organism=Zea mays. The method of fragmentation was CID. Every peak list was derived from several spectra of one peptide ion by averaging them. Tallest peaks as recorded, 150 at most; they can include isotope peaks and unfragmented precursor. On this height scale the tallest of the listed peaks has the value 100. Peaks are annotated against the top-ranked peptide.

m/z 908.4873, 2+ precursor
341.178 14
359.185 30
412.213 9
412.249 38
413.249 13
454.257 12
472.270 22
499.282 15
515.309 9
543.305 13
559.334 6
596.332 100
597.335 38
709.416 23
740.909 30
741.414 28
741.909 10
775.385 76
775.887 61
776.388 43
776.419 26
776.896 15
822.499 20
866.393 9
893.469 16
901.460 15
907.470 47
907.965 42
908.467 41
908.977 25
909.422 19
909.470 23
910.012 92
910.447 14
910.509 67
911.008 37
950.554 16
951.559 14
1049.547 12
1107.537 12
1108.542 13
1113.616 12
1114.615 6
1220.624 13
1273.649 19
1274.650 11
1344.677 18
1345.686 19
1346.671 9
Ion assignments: 341.178 (b4-H2O) | 359.185 (b4) | 412.249 (y4) | 413.249 (y4 iso1) | 454.257 (b5-H2O) | 472.270 (b5) | 499.282 (y5) | 515.309 (a6) | 543.305 (b6) | 596.332 (y6) | 597.335 (y6 iso1) | 709.416 (y7) | 822.499 (y8) | 866.393 (b8) | 908.467 (prec²⁺) | 908.977 (prec²⁺ iso1) | 909.470 (prec²⁺ iso2) | 950.554 (y9) | 951.559 (y9 iso1) | 1107.537 (b10) | 1108.542 (b10 iso1) | 1113.616 (y10) | 1114.615 (y10 iso1) | 1220.624 (b11) | 1273.649 (y11) | 1274.650 (y11 iso1) | 1344.677 (y12) | 1345.686 (y12 iso1) | 1346.671 (y12 iso2)
Likeliest peptide: ASSLIAC(cam)YQLLPSPPAK, 0.99
Modifications: carbamidomethylation on C7
Molecular formula: C82H134N20O24S
Explained intensity: 48%
Bonds covered: 10 of 16
Residues whose order the peaks leave open: A1-L4, P14-K17